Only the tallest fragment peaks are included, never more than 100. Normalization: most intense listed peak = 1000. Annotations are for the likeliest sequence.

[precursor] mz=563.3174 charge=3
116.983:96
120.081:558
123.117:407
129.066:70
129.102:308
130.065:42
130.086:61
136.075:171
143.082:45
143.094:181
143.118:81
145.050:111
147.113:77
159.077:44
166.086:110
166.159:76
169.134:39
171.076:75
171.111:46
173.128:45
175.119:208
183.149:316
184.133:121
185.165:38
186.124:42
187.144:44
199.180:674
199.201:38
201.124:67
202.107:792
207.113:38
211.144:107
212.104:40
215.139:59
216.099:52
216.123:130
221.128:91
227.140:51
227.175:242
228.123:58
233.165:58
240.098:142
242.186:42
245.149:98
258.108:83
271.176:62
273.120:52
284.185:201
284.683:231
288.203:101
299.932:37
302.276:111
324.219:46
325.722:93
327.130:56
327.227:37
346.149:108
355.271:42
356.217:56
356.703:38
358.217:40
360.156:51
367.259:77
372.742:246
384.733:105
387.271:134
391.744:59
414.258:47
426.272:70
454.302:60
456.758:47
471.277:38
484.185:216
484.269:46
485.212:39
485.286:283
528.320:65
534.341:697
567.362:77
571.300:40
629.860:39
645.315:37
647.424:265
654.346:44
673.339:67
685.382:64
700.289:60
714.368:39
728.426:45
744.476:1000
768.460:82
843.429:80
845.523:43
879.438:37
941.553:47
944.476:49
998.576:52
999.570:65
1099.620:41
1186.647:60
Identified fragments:
- 175.119: y1
- 288.203: y2
- 387.271: y3
- 534.341: y4
- 647.424: y5
- 324.219: y5(2+)
- 744.476: y6
- 372.742: y6(2+)
- 845.523: y7
- 227.175: b2
- 356.217: b3
- 484.269: b4
- 571.300: b5
- 843.429: b8
- 944.476: b9
- 271.176: y2-17
- 414.258: y7-18(2+)
- 941.553: y8-18
- 471.277: y8-18(2+)
- 998.576: y9-18
- 999.570: y9-17
- 1099.620: y10-18
- 1186.647: y11-18
- 654.346: b6-18
- 199.180: a2
- 159.077: internal-TG
- 183.149: internal-PI-28
- 211.144: internal-PI
- 216.099: internal-QS
- 240.098: internal-EQ-18
- 258.108: internal-EQ
- 273.120: internal-TGN
- 120.081: immonium F
Top hit: LIEQSTGNTPIFVIR, 99%
Precursor mass error: -0.1 ppm; Matched intensity: 47%; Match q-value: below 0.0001; Organism: Ectocarpus siliculosus; Order not fixed by the main ion series: T6-N8

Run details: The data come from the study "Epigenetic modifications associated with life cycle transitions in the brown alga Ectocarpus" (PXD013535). Sampled organism(s): Ectocarpus siliculosus. enzyme=trypsin. MS/MS on Q Exactive HF-X, fragmentation by HCD.